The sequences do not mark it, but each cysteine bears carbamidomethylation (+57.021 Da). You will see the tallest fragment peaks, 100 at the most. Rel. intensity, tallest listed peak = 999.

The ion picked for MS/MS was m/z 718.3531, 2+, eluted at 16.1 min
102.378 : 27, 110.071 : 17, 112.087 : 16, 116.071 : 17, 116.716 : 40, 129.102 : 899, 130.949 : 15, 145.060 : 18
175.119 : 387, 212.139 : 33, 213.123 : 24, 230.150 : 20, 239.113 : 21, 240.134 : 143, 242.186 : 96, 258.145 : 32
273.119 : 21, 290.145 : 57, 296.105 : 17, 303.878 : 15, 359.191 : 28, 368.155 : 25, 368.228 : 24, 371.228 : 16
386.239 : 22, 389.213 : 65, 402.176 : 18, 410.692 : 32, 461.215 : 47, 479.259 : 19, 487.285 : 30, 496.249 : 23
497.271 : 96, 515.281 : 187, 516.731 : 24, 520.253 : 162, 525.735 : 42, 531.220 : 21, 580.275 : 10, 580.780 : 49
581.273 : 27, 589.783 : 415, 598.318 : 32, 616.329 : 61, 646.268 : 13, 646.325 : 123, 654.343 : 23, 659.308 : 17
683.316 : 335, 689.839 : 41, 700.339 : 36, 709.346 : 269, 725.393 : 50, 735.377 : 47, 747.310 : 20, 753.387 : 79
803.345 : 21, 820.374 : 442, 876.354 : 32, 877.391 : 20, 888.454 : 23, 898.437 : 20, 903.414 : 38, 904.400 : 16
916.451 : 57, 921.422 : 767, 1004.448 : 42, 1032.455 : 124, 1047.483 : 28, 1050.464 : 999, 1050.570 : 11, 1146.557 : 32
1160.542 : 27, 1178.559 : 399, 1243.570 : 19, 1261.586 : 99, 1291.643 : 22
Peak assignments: immonium H at 110.071, immonium R-NH3 at 112.087, b2 at 145.060, y1 at 175.119, a3 at 230.150, internal TH at 239.113, b3-H2O at 240.134, internal IK at 242.186, b3 at 258.145, y2-NH3 at 273.119, y2 at 290.145, internal KET at 359.191, internal ETH at 368.155, b4-H2O at 368.228, internal IKE at 371.228, b4 at 386.239, y3 at 389.213, y6-NH3++ at 402.176, y6++ at 410.692, y7++ at 461.215, a5 at 487.285, internal KETH at 496.249, b5-H2O at 497.271, b5 at 515.281, y8-H2O++ at 516.731, y4 at 520.253, y8++ at 525.735, internal ETHY at 531.220, y9-H2O++ at 580.780, y9-NH3++ at 581.273, y9++ at 589.783, b6-H2O at 598.318, b6 at 616.329, y10++ at 646.325, y5 at 683.316, y11++ at 689.839, p-H2O++ at 709.346, a7 at 725.393, b7-H2O at 735.377, b7 at 753.387, y6-NH3 at 803.345, y6 at 820.374, a8 at 888.454, b8-H2O at 898.437, y7-H2O at 903.414, y7-NH3 at 904.400, b8 at 916.451, y7 at 921.422, y8-H2O at 1032.455, b9 at 1047.483, y8 at 1050.464, b10 at 1146.557, y9-H2O at 1160.542, y9 at 1178.559, b11-H2O at 1243.570, b11 at 1261.586, y10 at 1291.643
Best hit: GSIKETHYMVDR, almost certain
Elemental formula: C61H98N18O20S
Theoretical neutral mass: 1434.6925 Da
Explained intensity: 83%
Bond coverage: 11 of 11
Observed mass: 1434.692 Da

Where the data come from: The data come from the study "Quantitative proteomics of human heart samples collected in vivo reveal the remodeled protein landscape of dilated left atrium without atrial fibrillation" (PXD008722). organism=Homo sapiens. Proteolysis was carried out with trypsin. Setup: Q Exactive, HCD.